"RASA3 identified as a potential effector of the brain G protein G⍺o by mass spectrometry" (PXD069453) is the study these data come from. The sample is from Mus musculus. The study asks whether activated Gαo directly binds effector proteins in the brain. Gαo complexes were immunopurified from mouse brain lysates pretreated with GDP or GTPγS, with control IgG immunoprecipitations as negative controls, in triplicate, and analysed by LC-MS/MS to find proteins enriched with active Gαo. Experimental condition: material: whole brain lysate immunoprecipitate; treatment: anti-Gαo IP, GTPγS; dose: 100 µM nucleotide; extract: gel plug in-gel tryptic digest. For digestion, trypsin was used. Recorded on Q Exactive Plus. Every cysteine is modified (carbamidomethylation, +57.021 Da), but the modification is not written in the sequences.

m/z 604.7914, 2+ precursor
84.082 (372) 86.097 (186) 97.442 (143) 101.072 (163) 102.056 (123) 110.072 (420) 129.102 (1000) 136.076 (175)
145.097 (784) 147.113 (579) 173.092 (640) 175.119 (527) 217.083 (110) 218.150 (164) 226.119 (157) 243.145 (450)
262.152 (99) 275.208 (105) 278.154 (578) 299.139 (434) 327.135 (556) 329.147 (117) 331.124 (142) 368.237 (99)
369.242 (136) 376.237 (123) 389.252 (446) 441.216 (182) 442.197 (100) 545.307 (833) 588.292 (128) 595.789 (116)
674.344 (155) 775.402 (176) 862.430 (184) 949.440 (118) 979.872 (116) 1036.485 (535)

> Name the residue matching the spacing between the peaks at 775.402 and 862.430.
Spacing 87.028 -> serine (S), residue mass 87.032.

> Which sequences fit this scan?
TASSSTEPSVSR
Assignment confidence: high, 99%
Lower-ranked matches: none

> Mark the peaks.
102.056 = immonium E; 145.097 = a2+; 173.092 = b2+; 175.119 = y1+; 262.152 = y2+; 329.147 = b4-H2O+; 545.307 = y5+; 595.789 = precursor-H2O++; 674.344 = y6+; 775.402 = y7+; 862.430 = y8+; 1036.485 = y10+

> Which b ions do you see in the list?
b2.

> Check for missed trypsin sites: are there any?
No.

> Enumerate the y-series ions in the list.
y1, y2, y5, y6, y7, y8 and y10.